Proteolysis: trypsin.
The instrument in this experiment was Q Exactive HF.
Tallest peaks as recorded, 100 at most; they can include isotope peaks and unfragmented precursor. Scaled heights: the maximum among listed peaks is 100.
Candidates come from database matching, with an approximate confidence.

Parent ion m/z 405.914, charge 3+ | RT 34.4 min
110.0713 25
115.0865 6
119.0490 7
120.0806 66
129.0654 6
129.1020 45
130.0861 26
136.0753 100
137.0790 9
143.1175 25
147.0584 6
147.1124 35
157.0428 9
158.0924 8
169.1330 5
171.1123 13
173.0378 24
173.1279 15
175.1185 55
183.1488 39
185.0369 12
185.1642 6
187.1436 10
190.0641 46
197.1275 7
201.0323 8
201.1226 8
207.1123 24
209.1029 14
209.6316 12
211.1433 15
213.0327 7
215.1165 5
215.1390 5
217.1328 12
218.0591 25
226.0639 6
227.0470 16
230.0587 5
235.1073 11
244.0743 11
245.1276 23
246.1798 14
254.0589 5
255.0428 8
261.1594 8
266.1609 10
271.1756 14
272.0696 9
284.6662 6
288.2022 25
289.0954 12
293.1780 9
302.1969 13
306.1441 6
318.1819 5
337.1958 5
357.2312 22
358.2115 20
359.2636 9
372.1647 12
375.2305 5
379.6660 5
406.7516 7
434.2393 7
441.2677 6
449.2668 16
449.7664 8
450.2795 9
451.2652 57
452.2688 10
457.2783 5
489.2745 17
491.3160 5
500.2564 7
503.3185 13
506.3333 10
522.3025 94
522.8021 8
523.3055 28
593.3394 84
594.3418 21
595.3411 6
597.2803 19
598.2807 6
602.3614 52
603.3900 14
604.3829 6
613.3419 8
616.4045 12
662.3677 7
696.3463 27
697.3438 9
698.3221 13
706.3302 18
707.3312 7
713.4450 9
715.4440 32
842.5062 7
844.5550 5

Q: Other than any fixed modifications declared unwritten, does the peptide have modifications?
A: No, none.

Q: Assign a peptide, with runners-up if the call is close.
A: YAHKIPFLVK
ID confidence: very high, 99%

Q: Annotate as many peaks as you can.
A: 147.1124 [y1 +K], 246.1798 [y2 +V], 359.2636 [y3 +L], 506.3333 [y4 +F], 603.3900 [y5 +P], 302.1969 [y5(2+)], 844.5550 [y7 +KI], 491.3160 [y8(2+) +H], 235.1073 [b2 +YA], 372.1647 [b3 +H], 500.2564 [b4 +K], 613.3419 [b5 +I], 129.1020 [y1-H2O], 130.0861 [y1-NH3], 207.1123 [a2], 337.1958 [AHK internal], 358.2115 [IPF internal], 450.2795 [AHKI internal], 457.2783 [PFLV internal], 110.0713 [immonium H], 120.0806 [immonium F], 136.0753 [immonium Y], 137.0790 [immonium Y M+1]

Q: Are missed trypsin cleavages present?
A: Number missed: 1, directly after K4.

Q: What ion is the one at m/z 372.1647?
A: m/z 372.1647 is assigned as b3, that is, the first 3 residues (YAH), charge 1+.

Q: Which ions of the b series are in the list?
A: b2, b3, b4 and b5.

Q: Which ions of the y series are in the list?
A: y1, y2, y3, y4, y5, y7 and y8.